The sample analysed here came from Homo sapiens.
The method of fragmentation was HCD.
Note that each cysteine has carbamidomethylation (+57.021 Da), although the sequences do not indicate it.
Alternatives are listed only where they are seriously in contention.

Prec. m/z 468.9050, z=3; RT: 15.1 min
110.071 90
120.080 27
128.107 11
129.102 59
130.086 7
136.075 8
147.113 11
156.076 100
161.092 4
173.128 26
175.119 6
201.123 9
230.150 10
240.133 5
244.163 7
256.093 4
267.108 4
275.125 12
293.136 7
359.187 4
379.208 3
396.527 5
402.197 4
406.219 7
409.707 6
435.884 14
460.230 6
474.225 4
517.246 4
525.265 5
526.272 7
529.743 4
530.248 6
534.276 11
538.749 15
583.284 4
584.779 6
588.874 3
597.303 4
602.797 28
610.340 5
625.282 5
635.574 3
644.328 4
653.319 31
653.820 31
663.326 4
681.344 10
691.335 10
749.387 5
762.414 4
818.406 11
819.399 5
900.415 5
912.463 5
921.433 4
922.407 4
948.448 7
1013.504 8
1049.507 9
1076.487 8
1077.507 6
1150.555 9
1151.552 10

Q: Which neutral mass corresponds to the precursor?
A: A neutral mass of 1403.693 Da follows from (m/z − 1.00728) × 3.

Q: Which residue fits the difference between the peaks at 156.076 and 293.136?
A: With a residue mass of 137.059, histidine (H) matches the gap of 137.060.

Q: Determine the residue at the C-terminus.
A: Histidine, written H.

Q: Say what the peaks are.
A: 156.076 = y1 | 293.136 = y2 | 406.219 = y3 | 534.276 = y4 | 681.344 = y5 | 818.406 = y6 | 409.707 = y6(2+) | 474.225 = y7(2+) | 1076.487 = y8 | 538.749 = y8(2+) | 602.797 = y9(2+) | 402.197 = y9(3+) | 653.319 = y10(2+) | 435.884 = y10(3+) | 201.123 = b2 | 275.125 = y2-18 | 517.246 = y4-17 | 529.743 = y8-18(2+) | 173.128 = a2 | 230.150 = internal-TK | 267.108 = internal-EH | 379.208 = internal-QLH | 526.272 = internal-HFQL | 110.071 = H immonium | 120.080 = F immonium | 653.820 = y10(2+) iso1

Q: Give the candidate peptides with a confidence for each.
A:
1. VTKEEHFQLHH, secure, 99%